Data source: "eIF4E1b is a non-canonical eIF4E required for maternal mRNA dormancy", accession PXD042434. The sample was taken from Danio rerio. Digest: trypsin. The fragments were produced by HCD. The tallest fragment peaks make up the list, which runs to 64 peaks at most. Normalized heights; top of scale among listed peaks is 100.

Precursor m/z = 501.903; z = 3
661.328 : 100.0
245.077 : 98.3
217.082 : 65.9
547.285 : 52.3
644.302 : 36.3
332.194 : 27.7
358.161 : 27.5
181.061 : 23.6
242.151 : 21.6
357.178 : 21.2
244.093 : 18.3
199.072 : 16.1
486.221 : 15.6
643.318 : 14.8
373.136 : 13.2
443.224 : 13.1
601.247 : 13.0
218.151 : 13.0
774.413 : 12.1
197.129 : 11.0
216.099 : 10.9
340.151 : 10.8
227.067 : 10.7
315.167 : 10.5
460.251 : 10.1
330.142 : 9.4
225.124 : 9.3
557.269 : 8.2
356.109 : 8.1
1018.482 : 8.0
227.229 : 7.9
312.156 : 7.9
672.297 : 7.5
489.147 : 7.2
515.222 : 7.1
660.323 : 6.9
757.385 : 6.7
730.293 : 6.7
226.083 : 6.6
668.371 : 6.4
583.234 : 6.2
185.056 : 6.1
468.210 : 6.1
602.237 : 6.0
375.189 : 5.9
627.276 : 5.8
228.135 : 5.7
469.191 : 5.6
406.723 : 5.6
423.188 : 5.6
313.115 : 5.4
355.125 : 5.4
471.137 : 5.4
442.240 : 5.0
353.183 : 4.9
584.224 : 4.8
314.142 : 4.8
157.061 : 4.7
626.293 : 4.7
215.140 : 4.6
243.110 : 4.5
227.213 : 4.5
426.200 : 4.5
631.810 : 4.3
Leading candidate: DELQDEINSQNAK
Chance of being right: 99%
Mods: none
Share of listed intensity explained: 76%
Backbone bonds with an ion: 10 of 12
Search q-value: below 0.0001
Organism: Danio rerio
Neutral mass: 1502.687 Da
Order taken from the database: D1-E2, A12-K13
Annotation: 218.151 [y2], 332.194 [y3], 460.251 [y4], 547.285 [y5], 661.328 [y6], 774.413 [y7], 1018.482 [y9], 245.077 [b2], 358.161 [b3], 486.221 [b4], 601.247 [b5], 730.293 [b6], 315.167 [y3-NH3], 442.240 [y4-H2O], 443.224 [y4-NH3], 643.318 [y6-H2O], 644.302 [y6-NH3], 757.385 [y7-NH3], 227.067 [b2-H2O], 340.151 [b3-H2O], 468.210 [b4-H2O], 469.191 [b4-NH3], 583.234 [b5-H2O], 584.224 [b5-NH3], 217.082 [a2], 216.099 [internal SQ], 228.135 [internal IN], 242.151 [internal LQ], 243.110 [internal QN], 244.093 [internal QD], 330.142 [internal NSQ], 355.125 [internal QDE-H2O], 357.178 [internal LQD], 373.136 [internal QDE]